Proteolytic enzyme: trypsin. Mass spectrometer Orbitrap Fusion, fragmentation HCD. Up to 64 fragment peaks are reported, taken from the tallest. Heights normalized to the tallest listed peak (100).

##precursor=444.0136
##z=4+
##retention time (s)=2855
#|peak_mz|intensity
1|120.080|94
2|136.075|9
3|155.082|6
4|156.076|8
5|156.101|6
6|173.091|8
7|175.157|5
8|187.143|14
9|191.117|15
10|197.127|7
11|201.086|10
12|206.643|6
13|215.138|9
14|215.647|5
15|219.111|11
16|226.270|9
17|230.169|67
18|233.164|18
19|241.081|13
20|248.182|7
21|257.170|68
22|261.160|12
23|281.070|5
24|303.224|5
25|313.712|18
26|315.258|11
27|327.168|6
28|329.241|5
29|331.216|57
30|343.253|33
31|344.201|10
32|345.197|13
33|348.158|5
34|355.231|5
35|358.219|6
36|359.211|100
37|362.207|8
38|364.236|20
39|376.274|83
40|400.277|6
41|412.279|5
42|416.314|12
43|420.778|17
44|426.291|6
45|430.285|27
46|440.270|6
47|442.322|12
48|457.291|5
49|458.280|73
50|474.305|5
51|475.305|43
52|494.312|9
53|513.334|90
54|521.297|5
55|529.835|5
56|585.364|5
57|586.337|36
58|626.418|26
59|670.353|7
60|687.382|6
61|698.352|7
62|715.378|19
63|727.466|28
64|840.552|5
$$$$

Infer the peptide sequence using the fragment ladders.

Precursor m/z 444.0136, charge 4+, neutral mass 1772.025 Da.

Start at 19.018 (water plus a proton) and follow the y series from the C-terminus:
y1 376.274: +357.256 = K(+229.16)
y2 513.334: +137.060 = H
y3 626.418: +113.084 = L/I
y4 727.466: +101.048 = T
y5 840.552: +113.086 = L/I
Between the last y ion and the whole peptide (MH+): 932.48 = a gap of unknown composition

b ladder as read from the N-terminus, with a proton (1.007) as the base:
b1 359.211: +358.204 = E with the terminal +229.16
b2 458.280: +99.069 = V
b3 586.337: +128.057 = Q
b4 715.378: +129.041 = E

From b 715.378, y 840.552 and the neutral mass: 218.11 = possibly A + F

Sequence with mass gaps: [TMT6plex]-EVQE{218.11}LTLHK[TMT6plex]. I and L are not distinguished.

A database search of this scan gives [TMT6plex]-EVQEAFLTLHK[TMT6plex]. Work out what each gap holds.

- AF: calculated 218.106, observed 218.11
Peptide mass: 1772.024 Da (calculated).

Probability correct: 0.99
Peak annotations:
mz,ion
376.274,y1 +K[TMT6plex]
513.334,y2 +H
257.170,y2++
626.418,y3 +L
313.712,y3++
727.466,y4 +T
364.236,y4++
840.552,y5 +L
420.778,y5++
494.312,y6++ +F
529.835,y7++ +A
359.211,b1 +[TMT6plex]-E
458.280,b2 +V
586.337,b3 +Q
715.378,b4 +E
355.231,y4-H2O++
440.270,b2-H2O
698.352,b4-NH3
331.216,a1
430.285,a2
687.382,a4
173.091,int. EA-CO
187.143,int. LT-CO
191.117,int. AF-CO
197.127,int. LT-H2O
201.086,int. EA
215.138,int. LT
219.111,int. AF
233.164,int. FL-CO
261.160,int. FL
362.207,int. FLT
120.080,imm(F)
230.169,intact tag